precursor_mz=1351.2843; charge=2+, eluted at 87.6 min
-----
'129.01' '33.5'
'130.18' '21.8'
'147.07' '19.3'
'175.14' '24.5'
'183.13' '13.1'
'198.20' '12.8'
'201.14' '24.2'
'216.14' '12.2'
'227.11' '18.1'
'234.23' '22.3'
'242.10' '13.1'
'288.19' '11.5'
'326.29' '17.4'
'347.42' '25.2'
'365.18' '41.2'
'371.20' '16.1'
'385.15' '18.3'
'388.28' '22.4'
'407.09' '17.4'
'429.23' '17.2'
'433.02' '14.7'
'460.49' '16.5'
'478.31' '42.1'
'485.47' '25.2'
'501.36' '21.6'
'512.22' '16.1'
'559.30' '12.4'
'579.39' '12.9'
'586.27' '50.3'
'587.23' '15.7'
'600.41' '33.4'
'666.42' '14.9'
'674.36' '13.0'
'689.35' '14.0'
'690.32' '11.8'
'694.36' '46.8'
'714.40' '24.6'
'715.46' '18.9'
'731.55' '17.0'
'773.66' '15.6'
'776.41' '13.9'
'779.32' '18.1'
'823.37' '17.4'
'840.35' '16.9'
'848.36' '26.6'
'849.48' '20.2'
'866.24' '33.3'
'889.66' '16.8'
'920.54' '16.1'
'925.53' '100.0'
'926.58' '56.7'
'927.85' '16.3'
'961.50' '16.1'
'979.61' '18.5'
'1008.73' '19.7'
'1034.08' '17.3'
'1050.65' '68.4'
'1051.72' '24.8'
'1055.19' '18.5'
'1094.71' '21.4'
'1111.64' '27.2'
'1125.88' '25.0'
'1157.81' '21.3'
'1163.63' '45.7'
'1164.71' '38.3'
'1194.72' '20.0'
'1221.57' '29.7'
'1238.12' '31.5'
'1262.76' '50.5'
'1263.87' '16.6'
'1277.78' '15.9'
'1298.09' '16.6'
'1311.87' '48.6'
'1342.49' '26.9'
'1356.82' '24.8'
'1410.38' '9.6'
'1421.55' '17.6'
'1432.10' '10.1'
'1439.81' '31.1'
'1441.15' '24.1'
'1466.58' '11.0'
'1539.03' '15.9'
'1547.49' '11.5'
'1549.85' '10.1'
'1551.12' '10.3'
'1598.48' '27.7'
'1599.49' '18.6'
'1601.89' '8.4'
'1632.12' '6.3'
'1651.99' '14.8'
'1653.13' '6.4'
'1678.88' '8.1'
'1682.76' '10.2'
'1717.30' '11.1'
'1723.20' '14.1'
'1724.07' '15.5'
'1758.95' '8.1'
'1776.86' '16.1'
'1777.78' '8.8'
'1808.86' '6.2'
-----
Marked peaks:
147.07 y1 +K
388.28 y3 +QI
501.36 y4 +L
600.41 y5 +V
715.46 y6 +D
925.53 y8 +PL
1311.87 y12
1439.81 y13 +K
1539.03 y14 +V
1651.99 y15 +I
1238.12 y23++
365.18 b3 +VQH
478.31 b4 +I
579.39 b5 +T
694.36 b6 +D
979.61 b9 +ATL
1050.65 b10 +A
1163.63 b11 +I
1262.76 b12 +V
1776.86 b17
1157.81 b22++
129.01 y1-H2O
371.20 y3-NH3
848.36 b8-H2O
961.50 b9-H2O
1758.95 b17-H2O
666.42 a6
1342.49 precursor-H2O++
926.58 y8 13C
1051.72 b10 13C
1164.71 b11 13C
1263.87 b12 13C
1653.13 y15 13C
1777.78 b17 13C
Proposed peptide: VQHITDATLAIVKGETVPLDVLQIK 0.99
Chemical formula: C122H209N31O37 | Mass error: +4.2 ppm | Intensity explained: 47% | Neutral mass: 2700.554 Da | Order not shown by the fragments: V1-Q2, A7-L9, G14-V17, P18-L19, Q23-I24

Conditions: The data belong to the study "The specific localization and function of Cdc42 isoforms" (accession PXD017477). In terms of species, the sample is from Homo sapiens. Recorded for this sample: strain: HEK; material: cell lysate; extract: GFP-Trap immunoprecipitation, on-bead trypsin/LysC digest; time: 2 days after transfection. Cleavage enzyme: trypsin. Peptides were fragmented with HCD and the spectra were recorded on Orbitrap Fusion. Expect fragment mass errors of up to 0.5 m/z.